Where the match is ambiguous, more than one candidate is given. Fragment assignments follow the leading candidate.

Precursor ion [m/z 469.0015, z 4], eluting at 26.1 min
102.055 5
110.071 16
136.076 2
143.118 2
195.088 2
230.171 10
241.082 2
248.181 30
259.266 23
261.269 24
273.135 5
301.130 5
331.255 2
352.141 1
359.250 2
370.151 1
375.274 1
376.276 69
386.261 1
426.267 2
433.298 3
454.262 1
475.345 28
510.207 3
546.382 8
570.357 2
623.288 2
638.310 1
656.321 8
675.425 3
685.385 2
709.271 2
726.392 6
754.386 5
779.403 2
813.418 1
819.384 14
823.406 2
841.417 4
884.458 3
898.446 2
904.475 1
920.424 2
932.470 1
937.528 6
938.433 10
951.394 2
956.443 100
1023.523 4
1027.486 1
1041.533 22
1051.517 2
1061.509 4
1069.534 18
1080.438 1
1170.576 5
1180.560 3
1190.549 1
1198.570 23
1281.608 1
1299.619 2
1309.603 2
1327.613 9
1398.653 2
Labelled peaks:
376.276,y_1
475.345,y_2
546.382,y_3
675.425,y_4
754.386,b_4
841.417,b_5
956.443,b_6
1069.534,b_7
1198.570,b_8
1327.613,b_9
1398.653,b_10
359.250,y_1-NH3
823.406,b_5-H2O
938.433,b_6-H2O
1051.517,b_7-H2O
1180.560,b_8-H2O
1309.603,b_9-H2O
726.392,a_4
813.418,a_5
1041.533,a_7
1170.576,a_8
1299.619,a_9
102.055,E immonium
110.071,H immonium
136.076,Y immonium
230.171,tag ion
Suggested sequence: (+229.16)-HYSHSDIEEAVK(+229.16) (0.99)
Mods: a TMT 6/10/11-plex tag on the N-terminus and a TMT 6/10/11-plex tag on K12
Chemical formula: C77[13C]8H131N19[15N]2O26
Calculated monoisotopic mass: 1871.9783 Da
Matched intensity: 68%
Backbone bonds with an ion: 8 of 11
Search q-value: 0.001
Protein: Spore coat protein G (cotG, P39801)
Residues: 3-14
Precursor neutral mass: 1871.977 Da
Termini: one end was not made by the enzyme
Order taken from the database: H1-H4

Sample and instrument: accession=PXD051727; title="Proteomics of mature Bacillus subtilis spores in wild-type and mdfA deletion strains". Sample origin: Bacillus subtilis PY79. Experimental condition: strain: PY79; material: mature spores; extract: high pH reversed-phase peptide fraction; fraction: 2. Proteolysis: trypsin. Instrument: Orbitrap Fusion.